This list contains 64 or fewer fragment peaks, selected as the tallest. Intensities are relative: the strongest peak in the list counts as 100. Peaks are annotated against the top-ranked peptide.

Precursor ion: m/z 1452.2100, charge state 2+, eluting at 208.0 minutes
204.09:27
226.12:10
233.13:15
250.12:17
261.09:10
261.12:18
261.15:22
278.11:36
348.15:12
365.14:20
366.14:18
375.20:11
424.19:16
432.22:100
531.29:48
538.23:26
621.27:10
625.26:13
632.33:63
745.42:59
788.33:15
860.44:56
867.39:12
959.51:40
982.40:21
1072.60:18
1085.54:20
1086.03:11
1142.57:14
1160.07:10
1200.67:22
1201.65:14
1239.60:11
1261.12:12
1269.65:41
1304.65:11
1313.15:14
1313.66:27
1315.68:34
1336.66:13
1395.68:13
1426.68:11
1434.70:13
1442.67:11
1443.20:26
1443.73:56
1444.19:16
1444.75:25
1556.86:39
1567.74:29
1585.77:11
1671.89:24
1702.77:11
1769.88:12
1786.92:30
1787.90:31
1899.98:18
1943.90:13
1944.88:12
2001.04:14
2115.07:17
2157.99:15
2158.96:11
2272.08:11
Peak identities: {"int. PY-CO": 233.13, "a2": 250.12, "b2-NH3": 261.09, "int. PY": 261.12, "y2": 261.15, "b2": 278.11, "int. YSP": 348.15, "b3": 365.14, "y3": 375.20, "int. PYY": 424.19, "y4": 432.22, "y5": 531.29, "int. PYYN": 538.23, "b5": 625.26, "y6": 632.33, "y7": 745.42, "b6": 788.33, "y8": 860.44, "y9": 959.51, "y10": 1072.60, "y11": 1200.67, "y22-NH3^2+": 1261.12, "y22^2+": 1269.65, "y23-NH3^2+": 1304.65, "y23^2+": 1313.15, "y23^2+ isotope": 1313.66, "y12": 1315.68, "prec-NH3^2+": 1443.20, "y14": 1556.86, "y15": 1671.89, "b14": 1702.77, "y16-NH3": 1769.88, "y16": 1786.92, "y17": 1899.98, "b16": 1943.90, "y18": 2001.04, "y19": 2115.07, "b18": 2157.99}
Putative peptide: NYSPYYNTIDDLKDQIVDLTVGNNK as its M+1 isotope, probability 90%
Elemental formula: C128H196N32O45
Theoretical neutral mass: 2901.4032 Da
Explained intensity: 69%
Bond coverage: 20 of 24
Source protein: Keratin, type I cytoskeletal 9 (KRT9, P35527)
Protein positions: 200-224
Organism: Homo sapiens

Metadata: Sample species: Homo sapiens. Recorded for this sample: material: saphenous vein tissue; clinical group: normal saphenous vein; extract: 4 M guanidine hydrochloride extract. Digestion protease: trypsin. The experiment used HCD for fragmentation.